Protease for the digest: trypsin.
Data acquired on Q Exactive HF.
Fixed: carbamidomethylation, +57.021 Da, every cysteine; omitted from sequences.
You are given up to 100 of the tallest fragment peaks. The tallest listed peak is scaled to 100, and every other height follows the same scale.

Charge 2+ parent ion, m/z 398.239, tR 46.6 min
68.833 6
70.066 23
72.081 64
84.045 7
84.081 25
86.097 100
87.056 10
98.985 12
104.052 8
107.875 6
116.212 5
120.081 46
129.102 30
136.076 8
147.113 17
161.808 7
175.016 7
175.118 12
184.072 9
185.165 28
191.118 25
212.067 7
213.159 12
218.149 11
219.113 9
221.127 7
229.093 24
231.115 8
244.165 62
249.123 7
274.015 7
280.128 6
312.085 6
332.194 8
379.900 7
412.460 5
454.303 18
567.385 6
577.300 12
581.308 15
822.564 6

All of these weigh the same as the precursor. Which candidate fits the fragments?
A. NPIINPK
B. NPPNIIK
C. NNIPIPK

Choose C, NNIPIPK. b and y ions matched to peaks: 2 for A, 2 for B and 5 for C.

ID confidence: almost certain
Marked peaks: y1 at 147.11; y2 at 244.17; y4 at 454.30; y5 at 567.39; b2 at 229.09; y1-18 at 129.10; b2-17 at 212.07; a1 at 87.06; imm(P) at 70.07; imm(K-17) at 84.08; imm(L/I) at 86.10